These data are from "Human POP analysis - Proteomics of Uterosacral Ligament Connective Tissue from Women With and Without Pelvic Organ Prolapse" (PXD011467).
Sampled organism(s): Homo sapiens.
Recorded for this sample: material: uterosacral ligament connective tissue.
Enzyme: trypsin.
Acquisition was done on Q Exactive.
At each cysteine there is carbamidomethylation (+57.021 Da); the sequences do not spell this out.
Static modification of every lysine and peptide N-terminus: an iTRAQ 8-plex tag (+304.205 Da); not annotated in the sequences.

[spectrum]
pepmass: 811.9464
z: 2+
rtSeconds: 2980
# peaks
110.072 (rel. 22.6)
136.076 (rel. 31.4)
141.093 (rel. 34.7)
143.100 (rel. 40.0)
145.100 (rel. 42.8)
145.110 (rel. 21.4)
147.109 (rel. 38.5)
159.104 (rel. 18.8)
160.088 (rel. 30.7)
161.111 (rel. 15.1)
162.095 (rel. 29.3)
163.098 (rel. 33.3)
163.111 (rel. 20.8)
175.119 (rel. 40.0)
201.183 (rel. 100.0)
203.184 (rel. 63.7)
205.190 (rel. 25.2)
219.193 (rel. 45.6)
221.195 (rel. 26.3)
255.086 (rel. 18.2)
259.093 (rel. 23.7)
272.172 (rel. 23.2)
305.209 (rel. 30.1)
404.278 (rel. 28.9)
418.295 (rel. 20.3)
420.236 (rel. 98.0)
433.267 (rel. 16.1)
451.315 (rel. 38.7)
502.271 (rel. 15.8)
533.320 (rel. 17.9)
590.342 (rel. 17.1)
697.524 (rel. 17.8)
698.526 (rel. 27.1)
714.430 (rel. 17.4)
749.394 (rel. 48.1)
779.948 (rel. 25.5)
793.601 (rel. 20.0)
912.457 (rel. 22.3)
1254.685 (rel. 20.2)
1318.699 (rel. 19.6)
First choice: QDFVDLQGQLR [65%]
Neutral mass: 1621.878 Da
Annotated peaks:
m/z 175.119: y1 +R
m/z 714.430: y6
m/z 433.267: b1 +Q